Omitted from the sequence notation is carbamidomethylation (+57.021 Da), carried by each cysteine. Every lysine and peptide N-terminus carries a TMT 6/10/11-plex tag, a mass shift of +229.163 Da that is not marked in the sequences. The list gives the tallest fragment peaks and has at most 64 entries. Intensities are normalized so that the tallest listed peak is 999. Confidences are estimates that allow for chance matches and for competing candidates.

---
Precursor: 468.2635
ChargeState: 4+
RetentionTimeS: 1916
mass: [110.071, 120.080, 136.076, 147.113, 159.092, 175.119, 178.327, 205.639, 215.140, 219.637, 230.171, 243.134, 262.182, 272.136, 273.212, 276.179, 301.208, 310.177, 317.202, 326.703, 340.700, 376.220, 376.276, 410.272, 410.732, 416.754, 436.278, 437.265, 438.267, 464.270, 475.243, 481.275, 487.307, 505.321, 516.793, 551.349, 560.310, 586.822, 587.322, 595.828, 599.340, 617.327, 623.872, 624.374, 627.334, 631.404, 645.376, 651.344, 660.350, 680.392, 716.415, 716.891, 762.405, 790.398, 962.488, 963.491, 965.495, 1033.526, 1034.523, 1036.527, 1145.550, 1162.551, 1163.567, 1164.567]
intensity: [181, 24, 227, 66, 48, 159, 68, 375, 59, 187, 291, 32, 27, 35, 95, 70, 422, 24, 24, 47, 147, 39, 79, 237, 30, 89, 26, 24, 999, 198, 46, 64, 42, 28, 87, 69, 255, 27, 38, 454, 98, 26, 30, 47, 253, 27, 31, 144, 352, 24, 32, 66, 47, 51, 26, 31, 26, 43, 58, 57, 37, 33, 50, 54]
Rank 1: AHLEASAEKWNR (very high, 99%)
Modified residues: only the fixed ones
Formula: C77[13C]8H134N22[15N]2O23
Calculated monoisotopic mass: 1869.0263 Da
Error: -0.7 ppm
Share of listed intensity explained: 68%
Bond coverage: 10 of 11
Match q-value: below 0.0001
Protein match: Utrophin (UTRN, P46939)
Taxon: Homo sapiens
Observed mass: 1869.025 Da
Peak identities: 175.119 is y1; 475.243 is y3; 416.754 is y4++; 481.275 is y5++; 516.793 is y6++; 560.310 is y7++; 595.828 is y8++; 660.350 is y9++; 716.891 is y10++; 301.208 is b1; 438.267 is b2; 219.637 is b2++; 551.349 is b3; 276.179 is b3++; 680.392 is b4; 340.700 is b4++; 376.220 is b5++; 272.136 is y2-NH3; 586.822 is y8-H2O++; 651.344 is y9-H2O++; 410.732 is b6-H2O++; 273.212 is a1; 410.272 is a2; 215.140 is LE-CO internal; 243.134 is LE internal; 487.307 is EK internal; 645.376 is SAEK internal; 110.071 is imm. H; 159.092 is imm. W; 230.171 is tag ion; 587.322 is y8-H2O++ iso1

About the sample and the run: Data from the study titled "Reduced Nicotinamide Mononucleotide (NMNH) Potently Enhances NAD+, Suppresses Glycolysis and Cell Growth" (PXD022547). The biological material was derived from Homo sapiens. Sample details: material: cultured cells. Protease: trypsin. Setup: Orbitrap Fusion Lumos, HCD.